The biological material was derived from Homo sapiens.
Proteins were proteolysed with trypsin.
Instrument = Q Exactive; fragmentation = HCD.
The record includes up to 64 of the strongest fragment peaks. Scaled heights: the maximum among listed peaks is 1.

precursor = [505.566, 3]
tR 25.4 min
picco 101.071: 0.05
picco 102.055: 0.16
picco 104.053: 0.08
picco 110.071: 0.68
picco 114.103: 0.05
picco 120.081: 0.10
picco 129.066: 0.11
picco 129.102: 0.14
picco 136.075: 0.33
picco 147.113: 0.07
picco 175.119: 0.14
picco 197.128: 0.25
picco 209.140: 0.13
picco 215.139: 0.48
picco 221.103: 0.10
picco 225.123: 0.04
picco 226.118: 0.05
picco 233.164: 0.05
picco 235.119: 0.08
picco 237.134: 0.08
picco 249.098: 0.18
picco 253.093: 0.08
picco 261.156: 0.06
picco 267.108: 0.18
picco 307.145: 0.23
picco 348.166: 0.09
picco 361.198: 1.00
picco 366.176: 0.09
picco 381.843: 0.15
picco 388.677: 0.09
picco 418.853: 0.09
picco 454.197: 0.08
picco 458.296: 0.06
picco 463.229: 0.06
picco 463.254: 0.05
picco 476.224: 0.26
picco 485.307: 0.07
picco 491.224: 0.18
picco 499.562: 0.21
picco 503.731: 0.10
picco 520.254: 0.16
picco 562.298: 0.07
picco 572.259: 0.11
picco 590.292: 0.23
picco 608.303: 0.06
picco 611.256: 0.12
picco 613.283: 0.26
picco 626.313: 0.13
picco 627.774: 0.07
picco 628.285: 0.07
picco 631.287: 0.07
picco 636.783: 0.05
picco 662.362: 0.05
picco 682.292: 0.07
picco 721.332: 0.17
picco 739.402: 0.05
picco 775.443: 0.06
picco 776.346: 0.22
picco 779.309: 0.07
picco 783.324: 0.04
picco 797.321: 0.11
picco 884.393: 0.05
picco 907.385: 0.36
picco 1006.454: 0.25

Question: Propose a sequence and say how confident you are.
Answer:
  EIEHVMYHDWR, 0.99

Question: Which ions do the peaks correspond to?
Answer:
a1+	102.055
Imm-M	104.053
Imm-H	110.071
Imm-Y	136.075
y1+	175.119
internal-HV-CO	209.140
a2+	215.139
b2-H2O+	225.123
internal-HV	237.134
internal-EH-H2O	249.098
internal-HD	253.093
internal-EH	267.108
y4++	307.145
internal-EHV-H2O	348.166
y2+	361.198
internal-EHV	366.176
y8+++	381.843
y5++	388.677
y6++	454.197
y3+	476.224
b4-H2O+	491.224
prec-H2O+++	499.562
y7++	503.731
y8++	572.259
b5-H2O+	590.292
b5+	608.303
y4+	613.283
y9-H2O++	627.774
y9++	636.783
b6-H2O+	721.332
y5+	776.346
b7-H2O+	884.393
y6+	907.385
y7+	1006.454
Probable second peptide in the scan: HPGDFGADAQGAMNK (3+), giving y1+ 147.113, b2+ 235.119, y2+ 261.156, y4+ 463.229, y5+ 520.254, b6+ 611.256, b7+ 682.292, b8+ 797.321